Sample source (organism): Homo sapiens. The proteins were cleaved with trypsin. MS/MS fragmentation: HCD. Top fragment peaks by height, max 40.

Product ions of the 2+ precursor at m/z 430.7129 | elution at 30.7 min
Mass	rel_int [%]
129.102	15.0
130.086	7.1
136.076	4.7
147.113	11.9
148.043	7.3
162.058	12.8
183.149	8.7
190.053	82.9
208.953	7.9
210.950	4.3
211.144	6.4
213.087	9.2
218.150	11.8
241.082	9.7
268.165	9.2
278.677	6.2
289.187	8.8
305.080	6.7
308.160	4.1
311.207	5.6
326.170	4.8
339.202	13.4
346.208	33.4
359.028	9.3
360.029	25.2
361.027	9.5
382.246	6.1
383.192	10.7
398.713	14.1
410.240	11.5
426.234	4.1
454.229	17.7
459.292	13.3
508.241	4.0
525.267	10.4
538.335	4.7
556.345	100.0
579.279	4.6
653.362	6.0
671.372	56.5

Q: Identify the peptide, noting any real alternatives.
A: [Acetyl]-M[Oxidation]DPLGAAK
ID confidence: confident

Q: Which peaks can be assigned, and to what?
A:
  147.11 y1+
  218.15 y2+
  289.19 y3+
  346.21 y4+
  459.29 y5+
  556.35 y6+
  278.68 y6++
  671.37 y7+
  190.05 b1+
  305.08 b2+
  129.10 y1-H2O+
  130.09 y1-NH3+
  653.36 y7-H2O+
  241.08 b2-CH4SO+
  508.24 b5-CH4SO+
  579.28 b6-CH4SO+
  162.06 a1+
  398.71 parent-CH4SO++
  183.15 PL-CO internal
  211.14 PL internal
  213.09 DP internal
  268.17 PLG internal
  326.17 DPL internal
  339.20 PLGA internal
  383.19 DPLG internal
  410.24 PLGAA internal

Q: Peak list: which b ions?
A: b1 and b2.

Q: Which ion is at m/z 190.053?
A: m/z 190.053 corresponds to b1+, i.e. the first residue (M), charge 1+.

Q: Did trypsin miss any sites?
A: Missed cleavages: none.